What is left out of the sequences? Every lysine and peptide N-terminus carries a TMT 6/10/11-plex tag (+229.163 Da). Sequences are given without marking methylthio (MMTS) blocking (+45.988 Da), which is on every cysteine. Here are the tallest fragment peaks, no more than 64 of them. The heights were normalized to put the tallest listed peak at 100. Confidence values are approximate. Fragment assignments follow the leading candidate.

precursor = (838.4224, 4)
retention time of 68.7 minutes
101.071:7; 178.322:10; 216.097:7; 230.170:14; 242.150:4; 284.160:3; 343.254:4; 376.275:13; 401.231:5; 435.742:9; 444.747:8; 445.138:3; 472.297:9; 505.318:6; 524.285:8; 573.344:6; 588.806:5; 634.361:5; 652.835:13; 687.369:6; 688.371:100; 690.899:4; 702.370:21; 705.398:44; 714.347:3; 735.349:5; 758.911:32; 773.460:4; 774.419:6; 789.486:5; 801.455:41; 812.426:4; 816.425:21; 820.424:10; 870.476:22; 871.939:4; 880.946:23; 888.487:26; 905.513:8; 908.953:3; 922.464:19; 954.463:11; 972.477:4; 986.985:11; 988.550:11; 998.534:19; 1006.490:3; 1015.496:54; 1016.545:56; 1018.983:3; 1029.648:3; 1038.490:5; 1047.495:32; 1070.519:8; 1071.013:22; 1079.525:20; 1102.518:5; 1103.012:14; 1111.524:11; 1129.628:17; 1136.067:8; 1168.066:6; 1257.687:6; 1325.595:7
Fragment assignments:
b4	688.371
b7	1016.545
y16-CH4SO²⁺	1015.496
y4	705.398
b5	801.455
y16²⁺	1047.495
y11²⁺	758.911
b6	888.487
y13²⁺	880.946
b6-H2O	870.476
y12²⁺	816.425
y10²⁺	702.370
y17-CH4SO²⁺	1079.525
b7-H2O	998.534
y14-CH4SO²⁺	922.464
b8	1129.628
cleaved tag	230.170
y17-NH3²⁺	1103.012
y9²⁺	652.835
y1	376.275
a7	988.550
y17²⁺	1111.524
y15-CH4SO²⁺	986.985
y14²⁺	954.463
y5	820.424
b2	472.297
y7²⁺	524.285
y18-CH4SO²⁺	1136.067
internal-SQ	216.097
Q immonium	101.071
y2	505.318
b9	1257.687
b3	573.344
y18²⁺	1168.066
y8²⁺	588.806
y17-H2O²⁺	1102.518
y16-H2O²⁺	1038.490
y3	634.361
y13-H2O²⁺	871.939
b1	343.254
internal-QI	242.150
a5	773.460
y15²⁺	1018.983
Peptide: LETDISQIQGEM(ox)EDIVQEARN(deam)AEEK
Estimated confidence: 99%
Mods: oxidation on M12 and deamidation on N21
Molecular formula: C134[13C]8H234N34[15N]2O54S
Calculated monoisotopic mass: 3349.6601 Da
Precursor neutral mass: 3349.660 Da
Stretches of unproven order: A19-R20

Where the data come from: Source organism: Mus musculus. Recorded for this sample: strain: C57BL/6J; material: quadriceps muscle; extract: TiO2 phosphopeptide enrichment (acetyl-lysine flow-through); sex: female; mixed groups: young, aged, aged + Corylin, pooled reference. The protease here was trypsin. The spectra were recorded on Orbitrap Fusion Lumos.